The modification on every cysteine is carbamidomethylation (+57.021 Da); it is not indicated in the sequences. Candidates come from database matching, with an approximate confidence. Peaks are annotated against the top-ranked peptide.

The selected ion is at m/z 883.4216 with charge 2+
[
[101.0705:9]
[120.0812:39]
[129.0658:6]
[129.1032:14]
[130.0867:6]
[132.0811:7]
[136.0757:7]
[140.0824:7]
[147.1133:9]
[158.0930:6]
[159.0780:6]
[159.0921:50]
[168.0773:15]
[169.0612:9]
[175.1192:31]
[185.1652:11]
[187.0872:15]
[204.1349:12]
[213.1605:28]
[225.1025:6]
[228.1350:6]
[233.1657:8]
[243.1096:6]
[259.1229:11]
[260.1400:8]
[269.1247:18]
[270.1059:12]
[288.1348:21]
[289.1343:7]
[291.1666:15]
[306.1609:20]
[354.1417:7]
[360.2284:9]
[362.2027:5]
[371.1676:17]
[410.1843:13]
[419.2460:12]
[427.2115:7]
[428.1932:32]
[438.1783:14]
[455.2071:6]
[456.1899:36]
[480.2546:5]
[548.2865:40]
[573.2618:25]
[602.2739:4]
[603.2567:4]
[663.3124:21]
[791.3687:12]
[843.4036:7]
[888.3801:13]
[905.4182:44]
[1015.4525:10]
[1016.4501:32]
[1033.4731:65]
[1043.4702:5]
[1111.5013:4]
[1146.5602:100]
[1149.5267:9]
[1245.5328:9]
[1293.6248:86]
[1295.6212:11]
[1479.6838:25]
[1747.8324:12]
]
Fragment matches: 1146.5602 -> y9; 1293.6248 -> y10; 1033.4731 -> y8; 159.0921 -> imm(W); 905.4182 -> y7; 548.2865 -> y4; 120.0812 -> imm(F); 456.1899 -> b4-NH3; 1016.4501 -> y8-NH3; 175.1192 -> y1; 663.3124 -> y5; 288.1348 -> internal TW; 306.1609 -> y2; 269.1247 -> b3-H2O; 371.1676 -> internal QNQ; 168.0773 -> b2-H2O; 888.3801 -> y7-NH3; 791.3687 -> y6; 419.2460 -> y3; 270.1059 -> b3-NH3; 1015.4525 -> y8-H2O; 101.0705 -> a1; 169.0612 -> b2-NH3; 260.1400 -> internal TW-CO; 289.1343 -> y2-NH3; 159.0780 -> internal GT; 158.0930 -> a2; 243.1096 -> internal QN; 455.2071 -> b4-H2O; 603.2567 -> b5-NH3; 602.2739 -> b5-H2O
Peptide: QGTWFLQNQDELMR
Chance of being right: 99%
PTMs: none
Theoretical neutral mass: 1764.8254 Da
Bonds covered: 10 of 13
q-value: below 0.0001
From protein: D-alanine--D-alanine ligase (ddl, A0A0B7GXS3)
Precursor neutral mass: 1764.829 Da
Looks chimeric with: AGVFFSDAEYAEAYAR (2+, m/z 883.91): 129.0658 -> b2; 228.1350 -> b3; 480.2546 -> y4; 843.4036 -> y7; 1245.5328 -> y11

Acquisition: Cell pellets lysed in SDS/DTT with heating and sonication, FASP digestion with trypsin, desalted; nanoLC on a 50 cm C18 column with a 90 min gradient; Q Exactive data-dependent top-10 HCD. Experimental condition: material: cell pellet. Proteins were subjected to digestion with trypsin. MS instrument: Q Exactive.